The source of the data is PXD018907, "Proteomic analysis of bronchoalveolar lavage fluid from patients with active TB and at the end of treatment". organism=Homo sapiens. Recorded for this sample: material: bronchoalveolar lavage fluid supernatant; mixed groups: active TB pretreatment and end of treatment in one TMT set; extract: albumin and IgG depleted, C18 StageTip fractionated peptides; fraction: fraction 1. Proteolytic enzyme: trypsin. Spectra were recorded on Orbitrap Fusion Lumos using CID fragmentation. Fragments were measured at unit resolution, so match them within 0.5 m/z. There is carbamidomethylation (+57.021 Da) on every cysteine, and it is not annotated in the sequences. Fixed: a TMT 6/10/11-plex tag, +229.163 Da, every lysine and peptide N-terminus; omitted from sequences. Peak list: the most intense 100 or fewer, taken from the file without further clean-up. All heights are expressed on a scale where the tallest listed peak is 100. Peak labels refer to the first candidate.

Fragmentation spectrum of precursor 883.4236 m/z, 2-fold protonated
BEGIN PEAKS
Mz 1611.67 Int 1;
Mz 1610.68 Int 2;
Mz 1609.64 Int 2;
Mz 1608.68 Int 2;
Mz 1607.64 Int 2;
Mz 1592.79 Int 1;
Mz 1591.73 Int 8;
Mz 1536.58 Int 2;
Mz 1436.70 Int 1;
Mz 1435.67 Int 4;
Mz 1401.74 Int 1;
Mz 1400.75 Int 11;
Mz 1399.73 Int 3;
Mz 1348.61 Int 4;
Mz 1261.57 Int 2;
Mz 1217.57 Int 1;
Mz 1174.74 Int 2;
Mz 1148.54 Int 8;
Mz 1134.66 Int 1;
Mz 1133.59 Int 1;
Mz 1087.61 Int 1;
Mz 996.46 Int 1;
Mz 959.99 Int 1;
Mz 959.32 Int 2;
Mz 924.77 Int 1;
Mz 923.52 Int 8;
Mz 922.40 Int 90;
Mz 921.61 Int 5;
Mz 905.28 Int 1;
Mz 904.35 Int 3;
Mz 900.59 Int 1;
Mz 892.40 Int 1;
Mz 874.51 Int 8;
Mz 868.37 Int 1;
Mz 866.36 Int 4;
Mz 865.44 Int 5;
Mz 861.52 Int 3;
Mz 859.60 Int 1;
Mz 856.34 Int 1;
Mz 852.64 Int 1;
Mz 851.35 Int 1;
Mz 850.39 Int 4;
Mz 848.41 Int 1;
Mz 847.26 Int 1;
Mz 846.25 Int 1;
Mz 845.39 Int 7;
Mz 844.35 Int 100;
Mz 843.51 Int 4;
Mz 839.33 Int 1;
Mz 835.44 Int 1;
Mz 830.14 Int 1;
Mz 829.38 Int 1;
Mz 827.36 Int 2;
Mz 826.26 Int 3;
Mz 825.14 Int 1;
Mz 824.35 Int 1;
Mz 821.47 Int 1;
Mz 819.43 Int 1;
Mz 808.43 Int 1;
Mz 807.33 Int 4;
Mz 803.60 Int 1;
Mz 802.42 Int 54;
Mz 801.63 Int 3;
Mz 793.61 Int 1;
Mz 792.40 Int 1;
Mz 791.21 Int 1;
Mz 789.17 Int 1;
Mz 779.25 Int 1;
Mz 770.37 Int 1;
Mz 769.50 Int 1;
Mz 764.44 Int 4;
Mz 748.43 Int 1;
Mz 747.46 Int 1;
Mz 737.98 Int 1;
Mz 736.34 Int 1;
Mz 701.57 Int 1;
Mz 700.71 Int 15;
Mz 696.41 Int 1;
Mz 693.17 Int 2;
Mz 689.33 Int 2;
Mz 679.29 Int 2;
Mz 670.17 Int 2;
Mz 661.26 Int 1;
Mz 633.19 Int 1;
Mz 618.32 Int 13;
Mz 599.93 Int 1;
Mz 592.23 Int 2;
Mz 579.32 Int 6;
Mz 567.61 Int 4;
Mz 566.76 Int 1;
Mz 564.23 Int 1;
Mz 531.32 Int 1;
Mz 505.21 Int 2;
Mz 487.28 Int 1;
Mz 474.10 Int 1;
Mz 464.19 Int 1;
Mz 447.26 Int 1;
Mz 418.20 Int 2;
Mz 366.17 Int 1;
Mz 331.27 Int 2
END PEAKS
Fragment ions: 618.32: y5, 844.35: y7, 1261.57: y11, 1435.67: y13, 679.29: b5, 807.33: b6, 922.40: b7, 1148.54: b9, 1591.73: b13, 826.26: y7-H2O, 904.35: b7-H2O, 874.51: precursor-H2O^2, 808.43: b6 13C, 845.39: y7 13C, 905.28: b7-H2O 13C, 923.52: b7 13C, 1436.70: y13 13C, 1592.79: b13 13C
Best candidate: TSSSSQDPESLQDR - near certain
Error: -0.1 ppm | Explained intensity: 56% | Species: Homo sapiens | Termini: one end was not made by the enzyme | Residues the ladder does not order: P8-E9, S10-D13